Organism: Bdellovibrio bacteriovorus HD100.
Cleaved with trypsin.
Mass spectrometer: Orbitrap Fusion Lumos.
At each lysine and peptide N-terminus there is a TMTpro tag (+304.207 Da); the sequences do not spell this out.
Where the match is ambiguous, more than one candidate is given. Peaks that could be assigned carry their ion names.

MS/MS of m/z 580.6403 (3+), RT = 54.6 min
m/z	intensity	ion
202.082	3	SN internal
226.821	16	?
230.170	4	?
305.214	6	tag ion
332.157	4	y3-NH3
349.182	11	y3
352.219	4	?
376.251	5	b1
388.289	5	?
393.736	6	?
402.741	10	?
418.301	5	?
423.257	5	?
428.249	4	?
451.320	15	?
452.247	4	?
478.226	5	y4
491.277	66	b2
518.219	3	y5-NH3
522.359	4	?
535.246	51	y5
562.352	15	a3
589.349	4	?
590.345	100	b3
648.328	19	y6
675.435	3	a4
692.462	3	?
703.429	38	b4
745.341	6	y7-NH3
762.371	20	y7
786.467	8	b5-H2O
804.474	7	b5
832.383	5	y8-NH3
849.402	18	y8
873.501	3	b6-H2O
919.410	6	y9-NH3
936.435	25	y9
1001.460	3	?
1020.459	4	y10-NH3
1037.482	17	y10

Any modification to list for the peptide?
No, nothing to report.

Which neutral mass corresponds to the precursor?
(m/z − 1.00728) × 3 = 1738.899 Da.

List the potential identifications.
#1 ADVLTSSNLGESSR [99%]

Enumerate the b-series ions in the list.
b1, b2, b3, b4 and b5.

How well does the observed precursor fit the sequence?
Compared with the calculated m/z (580.6413), the error amounts to -1.8 ppm.

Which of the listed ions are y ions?
y3, y4, y5, y6, y7, y8, y9 and y10.